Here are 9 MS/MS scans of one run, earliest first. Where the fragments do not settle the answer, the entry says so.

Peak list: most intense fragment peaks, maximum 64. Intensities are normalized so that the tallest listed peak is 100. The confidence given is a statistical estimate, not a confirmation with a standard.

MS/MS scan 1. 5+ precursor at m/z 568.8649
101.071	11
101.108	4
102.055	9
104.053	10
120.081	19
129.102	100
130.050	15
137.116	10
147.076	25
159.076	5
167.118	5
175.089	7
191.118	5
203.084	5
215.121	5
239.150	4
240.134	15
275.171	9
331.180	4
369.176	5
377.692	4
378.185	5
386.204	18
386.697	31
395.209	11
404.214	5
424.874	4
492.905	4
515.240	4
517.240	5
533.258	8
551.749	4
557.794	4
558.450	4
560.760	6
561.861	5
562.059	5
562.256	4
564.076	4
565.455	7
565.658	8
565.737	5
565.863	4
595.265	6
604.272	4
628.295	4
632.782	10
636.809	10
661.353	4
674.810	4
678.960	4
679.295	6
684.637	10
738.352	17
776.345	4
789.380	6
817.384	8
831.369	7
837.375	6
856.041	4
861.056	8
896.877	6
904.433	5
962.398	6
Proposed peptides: {"KMASEREGSGSSGTGEQKEDQKEEKQ": "secure"}
Molecular formula: C111H186N36O49S
Marked peaks: 147.076 = y1 | 275.171 = y2 | 404.214 = y3 | 533.258 = y4 | 661.353 = y5 | 395.209 = y6++ | 904.433 = y7 | 738.352 = y12++ | 817.384 = y14++ | 837.375 = y23+++ | 861.056 = y24+++ | 331.180 = b3 | 517.240 = b10++ | 560.760 = b11++ | 604.272 = b12++ | 632.782 = b13++ | 776.345 = b16++ | 684.637 = b20+++ | 856.041 = b24+++ | 130.050 = y1-NH3 | 386.204 = y3-H2O | 386.697 = y6-NH3++ | 636.809 = y10-NH3++ | 551.749 = b11-H2O++ | 595.265 = b12-H2O++ | 831.369 = b17-H2O++ | 101.108 = a1 | 565.455 = precursor-NH3^5 | 159.076 = int AS | 175.089 = int MA-CO | 203.084 = int MA | 101.071 = imm. Q | 102.055 = imm. E | 104.053 = imm. M | 565.658 = precursor-NH3^5 isotope | 565.863 = precursor-NH3^5 2nd isotope

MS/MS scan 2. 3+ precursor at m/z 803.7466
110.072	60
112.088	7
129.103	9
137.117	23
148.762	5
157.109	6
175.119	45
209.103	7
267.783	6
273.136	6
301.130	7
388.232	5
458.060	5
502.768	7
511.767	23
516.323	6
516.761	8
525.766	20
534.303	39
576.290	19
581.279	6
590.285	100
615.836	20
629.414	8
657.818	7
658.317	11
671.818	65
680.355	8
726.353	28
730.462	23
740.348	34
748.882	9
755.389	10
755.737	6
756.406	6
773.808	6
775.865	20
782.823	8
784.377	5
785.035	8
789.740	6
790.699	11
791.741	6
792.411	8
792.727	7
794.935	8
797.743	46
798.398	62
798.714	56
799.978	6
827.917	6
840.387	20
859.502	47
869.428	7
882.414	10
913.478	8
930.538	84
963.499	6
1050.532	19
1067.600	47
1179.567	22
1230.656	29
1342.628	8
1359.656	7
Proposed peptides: {"RLNFSHGTHEYHAETIKNVR": "secure"}
Molecular formula: C105H161N35O31
Marked peaks: 175.119 = y1 | 388.232 = y3 | 516.323 = y4 | 629.414 = y5 | 730.462 = y6 | 859.502 = y7 | 930.538 = y8 | 1067.600 = y9 | 534.303 = y9++ | 1230.656 = y10 | 615.836 = y10++ | 680.355 = y11++ | 748.882 = y12++ | 827.917 = y14++ | 755.389 = b6 | 913.478 = b8 | 1050.532 = b9 | 525.766 = b9++ | 1179.567 = b10 | 590.285 = b10++ | 1342.628 = b11 | 671.818 = b11++ | 740.348 = b12++ | 775.865 = b13++ | 840.387 = b14++ | 157.109 = y1-H2O | 516.761 = b9-H2O++ | 581.279 = b10-H2O++ | 882.414 = b15-NH3++ | 797.743 = precursor-H2O+++ | 209.103 = int HA | 273.136 = int YH-CO | 301.130 = int YH | 110.072 = imm. H | 112.088 = imm. R-NH3

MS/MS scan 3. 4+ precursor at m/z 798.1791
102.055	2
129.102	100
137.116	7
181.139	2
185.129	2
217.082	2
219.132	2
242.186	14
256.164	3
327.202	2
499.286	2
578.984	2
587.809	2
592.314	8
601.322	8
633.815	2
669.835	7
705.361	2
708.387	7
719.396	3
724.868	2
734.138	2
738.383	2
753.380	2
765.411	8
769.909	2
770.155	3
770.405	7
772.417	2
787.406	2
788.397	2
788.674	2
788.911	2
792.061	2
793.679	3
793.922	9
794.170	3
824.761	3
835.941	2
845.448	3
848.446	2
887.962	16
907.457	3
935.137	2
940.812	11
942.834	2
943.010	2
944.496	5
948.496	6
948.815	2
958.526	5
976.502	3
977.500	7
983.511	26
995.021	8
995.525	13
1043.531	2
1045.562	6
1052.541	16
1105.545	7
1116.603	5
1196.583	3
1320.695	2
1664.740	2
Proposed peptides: {"LKKTETQEKN[Deamidated]TLPTKETIEQEKRSEIS": "secure"}
Molecular formula: C135H233N37O51
Marked peaks: 219.132 = y2 | 719.396 = y6 | 848.446 = y7 | 976.502 = y8 | 1105.545 = y9 | 724.868 = y12++ | 788.911 = y13++ | 887.962 = y15++ | 592.314 = y15+++ | 944.496 = y16++ | 995.021 = y17++ | 1052.541 = y18++ | 1116.603 = y19++ | 940.812 = y24+++ | 983.511 = y25+++ | 769.909 = y26++++ | 242.186 = b2 | 958.526 = b8 | 601.322 = b10++ | 708.387 = b12++ | 1043.531 = y18-H2O++ | 793.679 = precursor-H2O++++ | 793.922 = precursor-NH3++++ | 217.082 = int N[Deamidated]T | 327.202 = int PTK | 102.055 = imm. E | 770.155 = y26++++ isotope | 770.405 = y26++++ 2nd isotope | 794.170 = precursor-NH3++++ isotope | 995.525 = y17++ isotope

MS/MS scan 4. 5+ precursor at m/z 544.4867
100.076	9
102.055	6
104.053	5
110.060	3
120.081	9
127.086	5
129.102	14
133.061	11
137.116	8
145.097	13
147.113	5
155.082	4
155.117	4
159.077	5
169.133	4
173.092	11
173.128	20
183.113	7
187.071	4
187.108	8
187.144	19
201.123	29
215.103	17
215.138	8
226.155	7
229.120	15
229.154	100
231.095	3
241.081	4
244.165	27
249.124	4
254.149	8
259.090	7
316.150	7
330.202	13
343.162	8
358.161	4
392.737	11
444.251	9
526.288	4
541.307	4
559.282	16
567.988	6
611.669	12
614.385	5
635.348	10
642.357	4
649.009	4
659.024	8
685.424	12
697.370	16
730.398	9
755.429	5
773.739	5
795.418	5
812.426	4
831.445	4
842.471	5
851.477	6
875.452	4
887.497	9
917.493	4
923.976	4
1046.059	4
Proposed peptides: {"ATVEEVDAAMNARPHKVDGRVVEPK": "probable"}
Molecular formula: C115H192N36O38S
Marked peaks: 147.113 = y1 | 244.165 = y2 | 187.108 = y3++ | 392.737 = y7++ | 851.477 = y15++ | 567.988 = y15+++ | 611.669 = y16+++ | 635.348 = y17+++ | 659.024 = y18+++ | 697.370 = y19+++ | 730.398 = y20+++ | 173.092 = b2 | 129.102 = y1-H2O | 226.155 = y2-H2O | 842.471 = y15-H2O++ | 155.082 = b2-H2O | 254.149 = b3-H2O | 145.097 = a2 | 358.161 = int VEE | 102.055 = imm. E | 104.053 = imm. M

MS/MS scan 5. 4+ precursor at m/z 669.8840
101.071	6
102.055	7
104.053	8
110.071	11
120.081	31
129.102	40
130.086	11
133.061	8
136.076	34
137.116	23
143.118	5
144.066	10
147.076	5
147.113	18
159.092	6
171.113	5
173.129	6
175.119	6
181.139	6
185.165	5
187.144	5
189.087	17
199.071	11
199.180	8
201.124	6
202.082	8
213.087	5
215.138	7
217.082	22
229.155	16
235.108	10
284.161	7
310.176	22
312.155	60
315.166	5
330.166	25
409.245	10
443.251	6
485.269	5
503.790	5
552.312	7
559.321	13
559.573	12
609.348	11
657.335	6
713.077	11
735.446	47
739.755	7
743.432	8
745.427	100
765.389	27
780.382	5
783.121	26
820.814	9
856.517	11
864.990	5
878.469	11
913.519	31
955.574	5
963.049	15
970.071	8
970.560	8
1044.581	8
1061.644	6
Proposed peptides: {"DTILPPTRPTDKPLRLPLQDVYK": "probable"}
Molecular formula: C122H202N32O35
Marked peaks: 147.113 = y1 | 310.176 = y2 | 409.245 = y3 | 735.446 = y12++ | 713.077 = y18+++ | 745.427 = y19+++ | 783.121 = y20+++ | 820.814 = y21+++ | 217.082 = b2 | 330.166 = b3 | 443.251 = b4 | 129.102 = y1-H2O | 130.086 = y1-NH3 | 147.076 = y2-NH3++ | 199.071 = b2-H2O | 312.155 = b3-H2O | 189.087 = a2 | 187.144 = int TI-CO | 215.138 = int TI | 101.071 = imm. Q | 136.076 = imm. Y

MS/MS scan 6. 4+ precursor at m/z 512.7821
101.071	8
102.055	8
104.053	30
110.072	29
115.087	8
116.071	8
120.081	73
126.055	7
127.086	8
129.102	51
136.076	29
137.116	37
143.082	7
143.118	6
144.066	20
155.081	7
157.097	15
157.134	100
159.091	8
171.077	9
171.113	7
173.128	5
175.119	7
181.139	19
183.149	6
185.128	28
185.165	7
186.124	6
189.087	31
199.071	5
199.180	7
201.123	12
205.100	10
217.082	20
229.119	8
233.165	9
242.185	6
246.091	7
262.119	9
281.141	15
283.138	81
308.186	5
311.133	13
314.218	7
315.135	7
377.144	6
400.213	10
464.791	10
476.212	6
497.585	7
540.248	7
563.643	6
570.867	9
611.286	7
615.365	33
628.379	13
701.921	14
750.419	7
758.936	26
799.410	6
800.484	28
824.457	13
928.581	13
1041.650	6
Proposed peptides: {"ALDTMNFDVIKGKPVRIM": "secure"}
Molecular formula: C91H154N24O25S2
Marked peaks: 615.365 = y5 | 308.186 = y5++ | 800.484 = y7 | 928.581 = y8 | 464.791 = y8++ | 1041.650 = y9 | 570.867 = y10++ | 628.379 = y11++ | 701.921 = y12++ | 758.936 = y13++ | 824.457 = y14++ | 185.128 = b2 | 750.419 = y13-NH3++ | 157.134 = a2 | 314.218 = int KGK | 377.144 = int NFD | 476.212 = int NFDV | 104.053 = imm. M | 120.081 = imm. F

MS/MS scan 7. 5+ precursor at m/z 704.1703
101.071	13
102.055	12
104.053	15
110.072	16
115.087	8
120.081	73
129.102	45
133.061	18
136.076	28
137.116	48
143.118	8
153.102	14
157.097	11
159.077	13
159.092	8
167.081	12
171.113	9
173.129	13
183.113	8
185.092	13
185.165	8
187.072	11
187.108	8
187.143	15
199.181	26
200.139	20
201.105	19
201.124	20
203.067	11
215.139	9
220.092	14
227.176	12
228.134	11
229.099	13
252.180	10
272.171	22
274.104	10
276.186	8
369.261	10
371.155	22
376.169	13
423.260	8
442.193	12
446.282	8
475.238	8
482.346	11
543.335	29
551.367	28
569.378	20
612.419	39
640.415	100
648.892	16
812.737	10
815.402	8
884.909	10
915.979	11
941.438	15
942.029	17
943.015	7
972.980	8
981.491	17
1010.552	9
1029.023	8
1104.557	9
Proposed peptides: {"RVIISAPSADAPMFVMGVNHEKYDNSLKIISN": "probable"}
Molecular formula: C155H250N42O47S2
Marked peaks: 133.061 = y1 | 220.092 = y2 | 915.979 = y16++ | 981.491 = y17++ | 1104.557 = y19++ | 812.737 = y21+++ | 369.261 = b3 | 482.346 = b4 | 569.378 = b5 | 640.415 = b6 | 1010.552 = b10 | 203.067 = y2-NH3 | 972.980 = y17-NH3++ | 120.081 = b2-NH3++ | 551.367 = b5-H2O | 276.186 = b5-H2O++ | 612.419 = a6 | 274.104 = int SAD | 371.155 = int PSAD | 376.169 = int PMF | 442.193 = int PSADA | 475.238 = int PMFV | 102.055 = imm. E | 104.053 = imm. M | 110.072 = imm. H | 136.076 = imm. Y

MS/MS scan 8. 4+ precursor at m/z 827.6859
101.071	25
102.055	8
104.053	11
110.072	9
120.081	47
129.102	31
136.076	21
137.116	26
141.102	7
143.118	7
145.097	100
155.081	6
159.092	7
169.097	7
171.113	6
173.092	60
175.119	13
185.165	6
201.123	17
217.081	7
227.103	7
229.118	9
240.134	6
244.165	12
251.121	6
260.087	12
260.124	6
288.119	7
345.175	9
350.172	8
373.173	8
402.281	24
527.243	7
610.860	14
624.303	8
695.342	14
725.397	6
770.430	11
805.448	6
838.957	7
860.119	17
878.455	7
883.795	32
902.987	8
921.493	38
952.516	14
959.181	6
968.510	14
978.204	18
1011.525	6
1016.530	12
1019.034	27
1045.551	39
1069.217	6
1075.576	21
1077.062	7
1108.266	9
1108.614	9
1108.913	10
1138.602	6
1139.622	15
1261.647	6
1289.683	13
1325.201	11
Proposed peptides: {"TASDGLLAGNEKLTMQNLNDRLASYLDKVR picked at isotope +1": "probable"}
Molecular formula: C140H236N42O48S
Marked peaks: 175.119 = y1 | 402.281 = y3 | 610.860 = y10++ | 725.397 = y12++ | 838.957 = y14++ | 902.987 = y15++ | 968.510 = y16++ | 1019.034 = y17++ | 1075.576 = y18++ | 1139.622 = y19++ | 1289.683 = y22++ | 860.119 = y22+++ | 1325.201 = y23++ | 883.795 = y23+++ | 921.493 = y24+++ | 959.181 = y25+++ | 978.204 = y26+++ | 1016.530 = y27+++ | 1045.551 = y28+++ | 1069.217 = y29+++ | 173.092 = b2 | 260.124 = b3 | 155.081 = b2-H2O | 527.243 = b6-H2O | 145.097 = a2 | 143.118 = int GL-CO | 171.113 = int GL | 201.123 = int LD-CO | 229.118 = int LD | 260.087 = int SDG | 373.173 = int SDGL | 101.071 = imm. Q | 102.055 = imm. E | 104.053 = imm. M | 136.076 = imm. Y

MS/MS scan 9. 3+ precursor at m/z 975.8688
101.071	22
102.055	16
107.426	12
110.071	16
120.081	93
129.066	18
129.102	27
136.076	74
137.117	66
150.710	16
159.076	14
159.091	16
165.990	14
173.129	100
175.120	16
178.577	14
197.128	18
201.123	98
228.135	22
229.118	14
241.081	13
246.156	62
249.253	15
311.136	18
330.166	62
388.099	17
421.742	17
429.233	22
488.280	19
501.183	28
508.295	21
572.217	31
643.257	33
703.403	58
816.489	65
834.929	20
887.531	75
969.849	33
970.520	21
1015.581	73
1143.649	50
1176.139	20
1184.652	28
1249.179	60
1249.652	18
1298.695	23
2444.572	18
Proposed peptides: {"SLEVENQSLRGVVQELQQAISKLEAR picked at isotope +1": "outside chance", "SLEVEN[Deamidated]QSLRGVVQELQQAISKLEAR": "outside chance", "SLEVENQSLRGVVQ[Deamidated]ELQQAISKLEAR": "outside chance", "SLEVENQ[Deamidated]SLRGVVQELQQAISKLEAR": "outside chance"}
Marked peaks (top candidate): 175.120 = y1 | 246.156 = y2 | 488.280 = y4 | 703.403 = y6 | 816.489 = y7 | 887.531 = y8 | 1015.581 = y9 | 508.295 = y9++ | 1143.649 = y10 | 201.123 = b2 | 330.166 = b3 | 429.233 = b4 | 834.929 = b15++ | 173.129 = a2 | 969.849 = precursor-NH3+++ | 228.135 = int VQ | 229.118 = int EV | 101.071 = imm. Q | 102.055 = imm. E

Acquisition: The sample was taken from Homo sapiens. Sample conditions: strain: MCF-7; material: cell lysate; method: SILAC, Q Exactive; silac pair: MCF-7 vs MCF-7 control. Tandem mass spectra were obtained by HCD.